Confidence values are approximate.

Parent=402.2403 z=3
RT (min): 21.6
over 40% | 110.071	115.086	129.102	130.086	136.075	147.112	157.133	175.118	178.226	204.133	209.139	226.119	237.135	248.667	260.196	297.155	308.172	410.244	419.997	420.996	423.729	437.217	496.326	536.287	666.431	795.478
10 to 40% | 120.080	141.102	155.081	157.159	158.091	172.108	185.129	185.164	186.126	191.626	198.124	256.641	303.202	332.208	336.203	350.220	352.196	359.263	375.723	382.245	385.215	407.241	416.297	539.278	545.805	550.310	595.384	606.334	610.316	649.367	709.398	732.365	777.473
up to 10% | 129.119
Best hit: PQAIEAVHVIK
Certainty: 0.99
Monoisotopic mass: 1203.6976 Da; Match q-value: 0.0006; Neutral mass: 1203.699 Da
Fragment matches: {"110.071": "Imm-H", "129.102": "y1-H2O", "130.086": "y1-NH3", "147.112": "y1", "157.133": "internal AI-CO", "185.129": "internal AI", "198.124": "a2", "209.139": "internal VH-CO", "226.119": "b2", "237.135": "internal VH", "248.667": "y4^2+", "260.196": "y2", "297.155": "b3", "308.172": "internal AVH", "336.203": "internal VHV", "350.220": "internal HVI", "359.263": "y3", "382.245": "a4", "407.241": "internal AVHV", "410.244": "b4", "423.729": "b8^2+", "437.217": "internal EAVH", "496.326": "y4", "539.278": "b5", "595.384": "y5", "610.316": "b6", "666.431": "y6", "709.398": "b7", "777.473": "y7-H2O", "795.478": "y7"}

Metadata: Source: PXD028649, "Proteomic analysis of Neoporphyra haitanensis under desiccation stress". Source organism: Pyropia haitanensis. Conditions of this sample: material: thalli; treatment: desiccation to 5% relative water content. Digested with trypsin. Setup: Orbitrap Fusion Lumos, HCD.